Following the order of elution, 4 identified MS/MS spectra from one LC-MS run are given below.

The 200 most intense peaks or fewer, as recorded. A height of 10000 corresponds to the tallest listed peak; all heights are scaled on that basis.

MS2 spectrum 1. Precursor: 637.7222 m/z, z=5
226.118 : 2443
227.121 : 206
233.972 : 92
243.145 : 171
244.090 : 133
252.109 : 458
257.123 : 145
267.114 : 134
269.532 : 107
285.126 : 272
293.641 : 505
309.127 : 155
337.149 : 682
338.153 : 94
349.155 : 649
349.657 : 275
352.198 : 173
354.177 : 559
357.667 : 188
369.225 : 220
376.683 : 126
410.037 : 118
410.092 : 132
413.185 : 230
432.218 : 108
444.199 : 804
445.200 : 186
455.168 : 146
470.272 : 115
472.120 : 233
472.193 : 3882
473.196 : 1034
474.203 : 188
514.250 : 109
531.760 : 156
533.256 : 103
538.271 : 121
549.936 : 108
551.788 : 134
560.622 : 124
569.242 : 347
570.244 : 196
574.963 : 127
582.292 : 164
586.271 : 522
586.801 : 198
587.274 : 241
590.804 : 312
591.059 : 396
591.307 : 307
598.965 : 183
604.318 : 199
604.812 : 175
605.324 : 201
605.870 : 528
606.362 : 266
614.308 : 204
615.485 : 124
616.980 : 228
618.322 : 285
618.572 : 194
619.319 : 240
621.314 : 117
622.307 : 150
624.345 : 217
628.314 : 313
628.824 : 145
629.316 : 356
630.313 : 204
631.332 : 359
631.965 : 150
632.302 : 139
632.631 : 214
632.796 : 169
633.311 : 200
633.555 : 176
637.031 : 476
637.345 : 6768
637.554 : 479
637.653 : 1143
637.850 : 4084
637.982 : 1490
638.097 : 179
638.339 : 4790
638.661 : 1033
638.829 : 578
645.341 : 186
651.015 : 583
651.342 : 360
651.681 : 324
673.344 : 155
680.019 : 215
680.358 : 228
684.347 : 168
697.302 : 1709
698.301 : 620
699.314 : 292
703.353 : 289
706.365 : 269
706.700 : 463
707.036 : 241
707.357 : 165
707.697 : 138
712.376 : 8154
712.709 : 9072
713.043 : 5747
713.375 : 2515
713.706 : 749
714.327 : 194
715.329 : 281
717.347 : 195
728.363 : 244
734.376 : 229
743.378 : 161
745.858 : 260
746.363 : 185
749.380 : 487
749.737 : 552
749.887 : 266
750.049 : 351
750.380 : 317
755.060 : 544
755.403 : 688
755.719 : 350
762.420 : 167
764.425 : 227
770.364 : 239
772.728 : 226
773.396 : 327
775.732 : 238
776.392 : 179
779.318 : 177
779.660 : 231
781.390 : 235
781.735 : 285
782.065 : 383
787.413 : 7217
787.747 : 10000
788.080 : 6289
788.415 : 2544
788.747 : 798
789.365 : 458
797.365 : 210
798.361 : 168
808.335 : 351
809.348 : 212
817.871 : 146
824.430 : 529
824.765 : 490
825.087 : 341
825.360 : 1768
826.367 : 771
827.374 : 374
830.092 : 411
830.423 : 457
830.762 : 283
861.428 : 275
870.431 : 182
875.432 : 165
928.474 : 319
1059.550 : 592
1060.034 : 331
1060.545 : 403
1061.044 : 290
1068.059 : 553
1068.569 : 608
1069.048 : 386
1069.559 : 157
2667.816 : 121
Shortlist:
1. HNGYPQQPQPSPAQRPGPRYPPYTTPPR | 99%
PTMs: none
Backbone bonds with an ion: 14 of 27
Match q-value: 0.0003
Protein: Kinesin-like protein KIF1C (Kif1c, O35071)
Position in protein: 1056-1083
Fragment matches: 369.23 y3, 470.27 y4, 734.38 y6, 928.47 y8, 651.02 y17+++, 680.02 y18+++, 1068.06 y19++, 712.38 y19+++, 755.06 y20+++, 787.41 y21+++, 830.09 y22+++, 252.11 b2, 309.13 b3, 472.19 b4, 569.24 b5, 285.13 b5++, 697.30 b6, 349.16 b6++, 825.36 b7, 413.19 b7++, 352.20 y3-NH3, 717.35 y6-NH3, 1059.55 y19-NH3++, 455.17 b4-NH3, 808.34 b7-NH3, 444.20 a4, 797.37 a7, 226.12 int PQ, 257.12 int QQ, 354.18 int PQQ, 637.35 int PSPAQR, 227.12 int PQ isotope, 349.66 b6++ isotope, 445.20 a4 isotope, 473.20 b4 isotope, 474.20 b4 2nd isotope, 570.24 b5 isotope, 680.36 y18+++ isotope, 698.30 b6 isotope, 712.71 y19+++ isotope, 713.04 y19+++ 2nd isotope, 713.38 y19+++ 3rd isotope, 787.75 y21+++ isotope, 788.08 y21+++ 2nd isotope, 788.42 y21+++ 3rd isotope, 826.37 b7 isotope, 827.37 b7 2nd isotope, 830.42 y22+++ isotope, 830.76 y22+++ 2nd isotope, 1068.57 y19++ isotope

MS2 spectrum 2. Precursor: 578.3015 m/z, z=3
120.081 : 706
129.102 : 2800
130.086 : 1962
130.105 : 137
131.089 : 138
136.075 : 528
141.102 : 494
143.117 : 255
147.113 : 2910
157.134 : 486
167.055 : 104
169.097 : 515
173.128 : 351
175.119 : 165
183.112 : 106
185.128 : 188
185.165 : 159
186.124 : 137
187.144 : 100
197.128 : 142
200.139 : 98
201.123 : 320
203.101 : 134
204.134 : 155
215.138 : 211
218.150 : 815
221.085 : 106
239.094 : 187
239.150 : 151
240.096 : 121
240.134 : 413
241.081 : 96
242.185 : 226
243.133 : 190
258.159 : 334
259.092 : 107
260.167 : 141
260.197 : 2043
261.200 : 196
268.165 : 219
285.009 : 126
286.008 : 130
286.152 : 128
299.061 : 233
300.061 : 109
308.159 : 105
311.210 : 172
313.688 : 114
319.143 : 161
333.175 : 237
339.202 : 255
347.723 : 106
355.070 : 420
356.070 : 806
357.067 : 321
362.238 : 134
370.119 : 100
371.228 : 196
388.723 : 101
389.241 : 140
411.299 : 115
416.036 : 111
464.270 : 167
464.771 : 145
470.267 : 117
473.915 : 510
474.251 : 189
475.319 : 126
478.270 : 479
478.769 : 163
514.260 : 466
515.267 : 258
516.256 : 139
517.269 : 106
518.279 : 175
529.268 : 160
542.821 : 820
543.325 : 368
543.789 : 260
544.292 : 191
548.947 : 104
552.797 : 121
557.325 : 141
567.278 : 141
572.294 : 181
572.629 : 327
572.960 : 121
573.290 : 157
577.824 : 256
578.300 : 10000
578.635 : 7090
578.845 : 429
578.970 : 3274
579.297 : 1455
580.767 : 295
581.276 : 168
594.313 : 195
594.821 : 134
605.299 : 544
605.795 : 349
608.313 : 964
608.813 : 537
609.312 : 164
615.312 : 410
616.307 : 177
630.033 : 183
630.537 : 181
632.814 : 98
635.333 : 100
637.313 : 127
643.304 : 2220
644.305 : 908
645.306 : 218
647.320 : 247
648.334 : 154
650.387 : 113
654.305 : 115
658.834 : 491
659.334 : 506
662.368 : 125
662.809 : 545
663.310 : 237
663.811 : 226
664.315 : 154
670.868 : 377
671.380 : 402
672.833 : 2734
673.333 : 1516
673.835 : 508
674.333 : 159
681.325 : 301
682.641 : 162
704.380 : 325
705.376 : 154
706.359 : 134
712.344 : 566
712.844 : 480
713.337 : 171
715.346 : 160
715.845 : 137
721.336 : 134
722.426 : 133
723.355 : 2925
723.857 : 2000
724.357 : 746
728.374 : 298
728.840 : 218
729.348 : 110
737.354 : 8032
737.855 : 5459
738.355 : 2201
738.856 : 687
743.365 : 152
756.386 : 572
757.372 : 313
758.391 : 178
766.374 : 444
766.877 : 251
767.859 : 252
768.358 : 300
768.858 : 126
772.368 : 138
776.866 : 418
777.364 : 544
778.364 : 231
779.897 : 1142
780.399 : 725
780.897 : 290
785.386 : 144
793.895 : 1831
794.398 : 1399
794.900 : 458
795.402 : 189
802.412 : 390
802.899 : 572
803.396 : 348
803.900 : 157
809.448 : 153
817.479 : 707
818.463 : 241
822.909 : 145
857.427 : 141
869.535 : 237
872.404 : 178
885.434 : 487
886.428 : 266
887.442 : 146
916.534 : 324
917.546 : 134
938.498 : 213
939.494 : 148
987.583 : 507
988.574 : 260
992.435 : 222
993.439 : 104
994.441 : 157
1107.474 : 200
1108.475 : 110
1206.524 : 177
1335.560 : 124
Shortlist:
1. ALERRISEMEEELK | 99%
PTMs: none
Backbone bonds with an ion: 11 of 13
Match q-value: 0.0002
Protein: Protein phosphatase 1 regulatory subunit 12A (Ppp1r12a, Q9DBR7)
Position in protein: 988-1001
Fragment matches: 147.11 y1, 260.20 y2, 389.24 y3, 518.28 y4, 647.32 y5, 994.44 y8, 473.92 y11+++, 185.13 b2, 470.27 b4, 313.69 b5++, 478.27 b8++, 543.79 b9++, 608.31 b10++, 672.83 b11++, 737.35 b12++, 793.90 b13++, 129.10 y1-H2O, 130.09 y1-NH3, 242.19 y2-H2O, 371.23 y3-H2O, 766.37 y12-NH3++, 822.91 y13-NH3++, 722.43 b6-NH3, 938.50 b8-NH3, 728.84 b12-NH3++, 785.39 b13-NH3++, 157.13 a2, 572.29 parent-H2O+++, 572.63 parent-NH3+++, 578.30 parent+++, 173.13 int IS-CO, 183.11 int IS-H2O, 201.12 int IS, 215.14 int LE-CO, 241.08 int EE-H2O, 243.13 int LE, 259.09 int EE, 286.15 int ER, 130.11 y1-H2O isotope, 131.09 y1-NH3 isotope, 261.20 y2 isotope, 474.25 y11+++ isotope, 478.77 b8++ isotope, 544.29 b9++ isotope, 572.96 parent-NH3+++ isotope, 573.29 parent-NH3+++ 2nd isotope, 578.64 parent+++ isotope, 578.97 parent+++ 2nd isotope, 608.81 b10++ isotope, 609.31 b10++ 2nd isotope, 673.33 b11++ isotope, 673.84 b11++ 2nd isotope, 674.33 b11++ 3rd isotope, 729.35 b12-NH3++ isotope, 737.86 b12++ isotope, 738.36 b12++ 2nd isotope, 738.86 b12++ 3rd isotope, 766.88 y12-NH3++ isotope, 794.40 b13++ isotope, 794.90 b13++ 2nd isotope, 795.40 b13++ 3rd isotope, 939.49 b8-NH3 isotope

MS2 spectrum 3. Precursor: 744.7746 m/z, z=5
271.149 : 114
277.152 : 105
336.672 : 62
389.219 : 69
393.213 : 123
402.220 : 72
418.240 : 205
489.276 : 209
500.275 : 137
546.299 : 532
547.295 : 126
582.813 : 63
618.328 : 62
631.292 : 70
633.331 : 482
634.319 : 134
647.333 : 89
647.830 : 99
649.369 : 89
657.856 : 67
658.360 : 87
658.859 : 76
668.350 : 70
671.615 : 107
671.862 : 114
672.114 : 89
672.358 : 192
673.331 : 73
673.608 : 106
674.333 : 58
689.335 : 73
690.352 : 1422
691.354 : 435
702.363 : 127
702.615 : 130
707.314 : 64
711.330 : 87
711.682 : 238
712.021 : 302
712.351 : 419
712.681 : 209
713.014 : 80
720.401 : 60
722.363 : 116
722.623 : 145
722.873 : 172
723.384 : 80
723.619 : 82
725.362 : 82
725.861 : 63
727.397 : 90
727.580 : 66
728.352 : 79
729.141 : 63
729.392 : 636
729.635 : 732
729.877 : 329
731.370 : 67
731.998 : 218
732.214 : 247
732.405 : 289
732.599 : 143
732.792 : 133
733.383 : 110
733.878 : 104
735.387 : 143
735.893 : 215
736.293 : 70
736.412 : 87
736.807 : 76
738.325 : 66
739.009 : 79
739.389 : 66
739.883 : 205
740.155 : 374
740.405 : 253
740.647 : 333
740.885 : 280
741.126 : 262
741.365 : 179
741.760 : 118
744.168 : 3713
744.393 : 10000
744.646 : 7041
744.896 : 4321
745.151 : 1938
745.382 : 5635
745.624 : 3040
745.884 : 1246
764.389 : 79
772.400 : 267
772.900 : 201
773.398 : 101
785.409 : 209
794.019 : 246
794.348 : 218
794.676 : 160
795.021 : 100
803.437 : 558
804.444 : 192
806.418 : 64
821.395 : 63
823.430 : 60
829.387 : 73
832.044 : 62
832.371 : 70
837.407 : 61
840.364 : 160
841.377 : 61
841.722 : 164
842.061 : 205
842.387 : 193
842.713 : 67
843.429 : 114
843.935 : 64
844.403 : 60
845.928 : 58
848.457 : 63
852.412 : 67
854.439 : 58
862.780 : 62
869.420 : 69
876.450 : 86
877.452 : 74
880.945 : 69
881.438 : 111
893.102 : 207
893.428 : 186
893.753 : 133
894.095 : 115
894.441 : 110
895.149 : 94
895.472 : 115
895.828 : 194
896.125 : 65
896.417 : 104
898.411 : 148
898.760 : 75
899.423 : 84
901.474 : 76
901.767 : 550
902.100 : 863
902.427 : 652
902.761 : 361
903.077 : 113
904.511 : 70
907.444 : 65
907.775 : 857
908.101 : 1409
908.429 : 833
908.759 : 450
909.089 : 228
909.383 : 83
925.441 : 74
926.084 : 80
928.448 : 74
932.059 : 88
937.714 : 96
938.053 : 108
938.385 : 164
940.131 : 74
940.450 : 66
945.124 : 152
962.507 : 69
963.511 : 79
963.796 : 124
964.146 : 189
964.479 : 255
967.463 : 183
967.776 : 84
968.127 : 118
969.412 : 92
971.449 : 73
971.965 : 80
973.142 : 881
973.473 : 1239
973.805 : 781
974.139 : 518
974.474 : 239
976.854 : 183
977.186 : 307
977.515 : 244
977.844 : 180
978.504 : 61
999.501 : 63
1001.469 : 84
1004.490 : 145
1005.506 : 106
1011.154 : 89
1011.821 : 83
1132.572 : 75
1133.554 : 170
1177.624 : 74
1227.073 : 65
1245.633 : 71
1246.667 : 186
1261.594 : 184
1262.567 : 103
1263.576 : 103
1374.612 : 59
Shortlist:
1. NRPPLAAGANSKGPPDFSSDEEREPTPVLGSGASVGR | 90%
PTMs: none
Backbone bonds with an ion: 22 of 36
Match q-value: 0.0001
Protein: Lamina-associated polypeptide 2, isoforms alpha/zeta (Tmpo, Q61033)
Position in protein: 49-85
Fragment matches: 418.24 y4, 489.28 y5, 546.30 y6, 633.33 y7, 690.35 y8, 803.44 y9, 402.22 y9++, 500.28 y11++, 806.42 y16++, 928.45 y18++, 971.97 y19++, 829.39 y24+++, 271.15 b2, 649.37 b6, 720.40 b7, 389.22 b8++, 848.46 b9, 962.51 b10, 1177.62 b12, 393.21 b12+++, 772.40 b16++, 845.93 b17++, 841.72 b24+++, 907.78 b26+++, 940.13 b27+++, 973.14 b28+++, 673.33 y8-NH3, 336.67 y8-H2O++, 785.41 y9-H2O, 733.38 y15-NH3++, 657.86 b14-NH3++, 837.41 b17-NH3++, 880.95 b18-NH3++, 741.37 parent-NH3^5, 658.36 b14-NH3++ isotope, 658.86 b14-NH3++ 2nd isotope, 674.33 y8-NH3 isotope, 691.35 y8 isotope, 733.88 y15-NH3++ isotope, 772.90 b16++ isotope, 773.40 b16++ 2nd isotope, 804.44 y9 isotope, 842.06 b24+++ isotope, 963.51 b10 isotope, 973.47 b28+++ isotope, 973.81 b28+++ 2nd isotope, 974.14 b28+++ 3rd isotope

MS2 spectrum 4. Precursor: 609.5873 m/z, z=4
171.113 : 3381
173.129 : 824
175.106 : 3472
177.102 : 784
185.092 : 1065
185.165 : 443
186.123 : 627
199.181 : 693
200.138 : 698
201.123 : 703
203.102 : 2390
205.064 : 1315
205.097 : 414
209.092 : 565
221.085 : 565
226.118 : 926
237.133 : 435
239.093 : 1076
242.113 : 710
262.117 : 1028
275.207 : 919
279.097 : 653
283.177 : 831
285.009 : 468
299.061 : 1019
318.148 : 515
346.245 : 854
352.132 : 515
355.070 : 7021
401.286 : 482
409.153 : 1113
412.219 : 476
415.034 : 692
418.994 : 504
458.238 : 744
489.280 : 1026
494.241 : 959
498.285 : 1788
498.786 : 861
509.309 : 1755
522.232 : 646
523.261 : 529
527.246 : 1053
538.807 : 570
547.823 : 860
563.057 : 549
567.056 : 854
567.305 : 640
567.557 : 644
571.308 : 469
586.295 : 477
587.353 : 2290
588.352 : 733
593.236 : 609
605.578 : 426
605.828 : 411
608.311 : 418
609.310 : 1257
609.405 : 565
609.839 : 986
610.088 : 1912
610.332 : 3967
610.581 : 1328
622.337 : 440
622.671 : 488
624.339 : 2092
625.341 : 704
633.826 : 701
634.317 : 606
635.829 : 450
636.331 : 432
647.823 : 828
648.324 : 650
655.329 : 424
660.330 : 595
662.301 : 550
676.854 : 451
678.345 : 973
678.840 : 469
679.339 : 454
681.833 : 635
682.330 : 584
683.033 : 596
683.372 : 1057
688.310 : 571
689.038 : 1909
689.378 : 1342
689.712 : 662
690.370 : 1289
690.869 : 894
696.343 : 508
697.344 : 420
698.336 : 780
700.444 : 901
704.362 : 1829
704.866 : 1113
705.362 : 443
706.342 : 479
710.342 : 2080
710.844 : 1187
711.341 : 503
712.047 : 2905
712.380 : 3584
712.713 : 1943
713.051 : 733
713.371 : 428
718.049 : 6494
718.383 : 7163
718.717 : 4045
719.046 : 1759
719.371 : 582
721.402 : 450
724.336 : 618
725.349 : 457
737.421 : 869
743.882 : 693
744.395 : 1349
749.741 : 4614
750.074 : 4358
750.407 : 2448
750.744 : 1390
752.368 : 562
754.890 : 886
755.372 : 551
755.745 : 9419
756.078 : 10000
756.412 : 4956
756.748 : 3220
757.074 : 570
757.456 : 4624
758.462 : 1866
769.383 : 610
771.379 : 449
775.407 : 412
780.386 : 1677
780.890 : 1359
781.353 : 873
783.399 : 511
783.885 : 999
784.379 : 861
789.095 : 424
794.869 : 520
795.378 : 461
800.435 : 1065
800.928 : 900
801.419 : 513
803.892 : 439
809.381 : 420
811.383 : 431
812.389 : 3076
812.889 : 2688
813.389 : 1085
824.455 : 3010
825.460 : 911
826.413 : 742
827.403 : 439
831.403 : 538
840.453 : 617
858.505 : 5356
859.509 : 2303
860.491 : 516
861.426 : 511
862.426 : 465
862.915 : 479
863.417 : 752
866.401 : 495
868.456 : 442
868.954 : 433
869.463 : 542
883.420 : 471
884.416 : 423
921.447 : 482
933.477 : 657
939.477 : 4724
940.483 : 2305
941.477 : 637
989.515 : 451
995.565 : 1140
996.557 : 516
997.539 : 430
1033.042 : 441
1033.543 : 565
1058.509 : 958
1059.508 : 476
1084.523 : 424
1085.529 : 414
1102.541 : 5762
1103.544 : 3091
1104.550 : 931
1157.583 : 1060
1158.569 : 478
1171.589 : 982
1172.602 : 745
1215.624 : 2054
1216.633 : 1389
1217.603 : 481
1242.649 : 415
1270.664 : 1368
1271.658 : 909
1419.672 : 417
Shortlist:
1. AVLSAEKLRDEEVHTGLGELLR | 90%
PTMs: none
Backbone bonds with an ion: 12 of 21
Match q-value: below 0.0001
Protein: Serpin H1 (Serpinh1, P19324)
Position in protein: 94-115
Fragment matches: 401.29 y3, 587.35 y5, 757.46 y7, 858.51 y8, 995.57 y9, 498.29 y9++, 547.82 y10++, 997.54 y17++, 689.04 y18+++, 718.05 y19+++, 755.75 y20+++, 171.11 b2, 571.31 b6, 868.46 b16++, 489.28 y9-H2O++, 498.79 y9++ isotope, 588.35 y5 isotope, 689.38 y18+++ isotope, 689.71 y18+++ 2nd isotope, 718.38 y19+++ isotope, 718.72 y19+++ 2nd isotope, 719.05 y19+++ 3rd isotope, 756.08 y20+++ isotope, 756.41 y20+++ 2nd isotope, 756.75 y20+++ 3rd isotope, 758.46 y7 isotope, 859.51 y8 isotope, 868.95 b16++ isotope, 869.46 b16++ 2nd isotope
Likely interfering peptide: TTGFGM(+15.99)IYDSLDYAKK (3+), giving 203.10 b2, 275.21 y2, 346.25 y3, 509.31 y4, 624.34 y5, 724.34 b7, 737.42 y6, 824.46 y7, 939.48 y8, 1102.54 y9, 1215.62 y10

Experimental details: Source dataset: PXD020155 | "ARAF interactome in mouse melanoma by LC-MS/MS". Organism(s): Mus musculus. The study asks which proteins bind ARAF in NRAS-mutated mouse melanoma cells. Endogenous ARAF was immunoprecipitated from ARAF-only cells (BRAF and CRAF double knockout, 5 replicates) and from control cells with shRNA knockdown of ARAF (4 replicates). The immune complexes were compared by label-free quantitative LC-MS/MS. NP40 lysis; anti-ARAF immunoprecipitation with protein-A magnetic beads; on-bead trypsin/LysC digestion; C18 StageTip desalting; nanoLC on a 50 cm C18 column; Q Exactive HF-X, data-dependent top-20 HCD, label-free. Conditions of this sample: strain: NRAS-mutated mouse melanoma cells; material: cultured melanoma cells; medium: HAM F-12 with 10% fetal bovine serum; extract: anti-ARAF immunoprecipitation, on-bead tryptic digest. Proteins were cut into peptides with trypsin. Measured on Q Exactive HF-X (HCD).